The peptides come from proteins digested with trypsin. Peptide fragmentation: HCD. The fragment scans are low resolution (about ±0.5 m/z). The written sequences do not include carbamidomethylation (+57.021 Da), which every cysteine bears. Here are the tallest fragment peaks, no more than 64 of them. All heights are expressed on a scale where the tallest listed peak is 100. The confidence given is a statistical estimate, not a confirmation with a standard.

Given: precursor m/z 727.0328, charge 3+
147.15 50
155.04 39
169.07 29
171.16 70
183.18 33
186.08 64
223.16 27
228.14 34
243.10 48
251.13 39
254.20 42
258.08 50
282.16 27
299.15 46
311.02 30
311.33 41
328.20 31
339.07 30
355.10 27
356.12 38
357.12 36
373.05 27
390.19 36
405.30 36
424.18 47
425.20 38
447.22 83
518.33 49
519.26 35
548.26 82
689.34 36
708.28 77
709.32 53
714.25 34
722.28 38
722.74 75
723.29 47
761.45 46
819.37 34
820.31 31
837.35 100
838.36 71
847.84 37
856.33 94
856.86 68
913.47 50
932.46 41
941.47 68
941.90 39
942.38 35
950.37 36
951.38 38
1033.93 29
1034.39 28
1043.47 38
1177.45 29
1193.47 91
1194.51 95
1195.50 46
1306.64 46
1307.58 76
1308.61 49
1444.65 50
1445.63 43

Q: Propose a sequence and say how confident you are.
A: LGQGIGPIHLNEIECTGNEK
Match probability: 0.99

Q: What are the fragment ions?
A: [(147.15, "y1"), (171.16, "b2"), (282.16, "b3-NH3"), (299.15, "b3"), (339.07, "b4-NH3"), (355.10, "y6++ or y9-NH3+++"), (356.12, "b4"), (373.05, "y3-NH3"), (390.19, "y3"), (447.22, "y4"), (548.26, "y5"), (708.28, "y6"), (722.74, "y12++"), (837.35, "y7"), (856.33, "y15++"), (950.37, "y8"), (1033.93, "y19++"), (1193.47, "y10"), (1306.64, "y11")]

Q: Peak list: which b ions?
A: b2, b3 and b4.

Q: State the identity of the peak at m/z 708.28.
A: It is y6 at m/z 708.28: the last 6 residues (CTGNEK), charge 1+.

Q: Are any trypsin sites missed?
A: No, none.

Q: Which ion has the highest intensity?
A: m/z 837.35 represents y7, namely the last 7 residues (ECTGNEK), charge 1+.